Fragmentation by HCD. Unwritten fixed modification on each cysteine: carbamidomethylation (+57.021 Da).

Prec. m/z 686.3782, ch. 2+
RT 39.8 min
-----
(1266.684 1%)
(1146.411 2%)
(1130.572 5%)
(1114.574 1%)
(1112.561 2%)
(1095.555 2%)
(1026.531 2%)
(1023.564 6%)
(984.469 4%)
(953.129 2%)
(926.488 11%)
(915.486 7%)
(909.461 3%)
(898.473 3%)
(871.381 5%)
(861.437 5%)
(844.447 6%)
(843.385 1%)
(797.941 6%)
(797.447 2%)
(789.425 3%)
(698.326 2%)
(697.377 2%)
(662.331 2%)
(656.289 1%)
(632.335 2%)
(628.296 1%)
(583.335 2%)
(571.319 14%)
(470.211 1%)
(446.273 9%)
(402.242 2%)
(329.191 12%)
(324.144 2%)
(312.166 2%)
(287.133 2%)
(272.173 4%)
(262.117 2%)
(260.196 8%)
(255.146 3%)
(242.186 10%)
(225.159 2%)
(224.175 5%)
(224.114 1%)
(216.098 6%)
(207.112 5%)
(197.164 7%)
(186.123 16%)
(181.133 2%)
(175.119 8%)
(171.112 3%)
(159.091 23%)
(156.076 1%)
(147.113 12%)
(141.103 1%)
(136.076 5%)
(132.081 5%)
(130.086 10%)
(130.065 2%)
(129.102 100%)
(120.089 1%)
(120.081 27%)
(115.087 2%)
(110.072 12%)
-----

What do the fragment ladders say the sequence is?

Taking the precursor at m/z 686.3782 with its charge of 2+, we get a neutral mass of 1370.742 Da.

The y-ion series, read from the C-terminus, with a start of 19.018 (water plus a proton):
y1 147.113: +128.095 = K
y2 260.196: +113.083 = L/I
y3 446.273: +186.077 = W
y4 583.335: +137.062 = H
y5 697.377: +114.042 = N
y6 844.447: +147.070 = F
y7 915.486: +71.039 = A
y9 1130.572: +215.086 = possibly N + T, or Q + S (order not shown)
Subtracting the last y ion from MH+: 241.18 = possibly K + L/I (order not shown)

From the N-terminus, the b series, with one proton (1.007) as its origin:
b2 242.186: +241.179 = possibly K + L/I (order not shown)
b? 789.425: +547.239 = an open gap
b? 926.488: +137.063 = H
b? 1112.561: +186.073 = W
Subtracting water and the last b ion from MH+: 241.18 = possibly K + L/I (order not shown)

The steps fix <241.179><215.086>AFNHWLK, where a mass stands for residues that they leave open. Read L as L or I.

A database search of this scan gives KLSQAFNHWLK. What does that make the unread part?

KL weighs 241.179, for the gap of 241.179.
SQ weighs 215.091, for the gap of 215.086.
Total: 1370.746 Da calculated, 1370.742 Da from the precursor.

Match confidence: very strong
Ion assignments:
* 129.10 = y1-18
* 120.08 = immonium F
* 159.09 = immonium W
* 329.19 = b6-18^2
* 147.11 = y1
* 110.07 = immonium H
* 926.49 = b8
* 242.19 = b2
* 130.09 = y1-17
* 446.27 = y3
* 260.20 = y2
* 915.49 = y7
* 216.10 = SQ internal
* 844.45 = y6
* 224.18 = b2-18
* 1130.57 = y9
* 789.43 = b7
* 909.46 = b8-17
* 583.34 = y4
* 287.13 = SQA internal
* 324.14 = HW internal
* 697.38 = y5
* 225.16 = b2-17
* 1112.56 = b9
* 262.12 = FN internal
* 470.21 = AFNH internal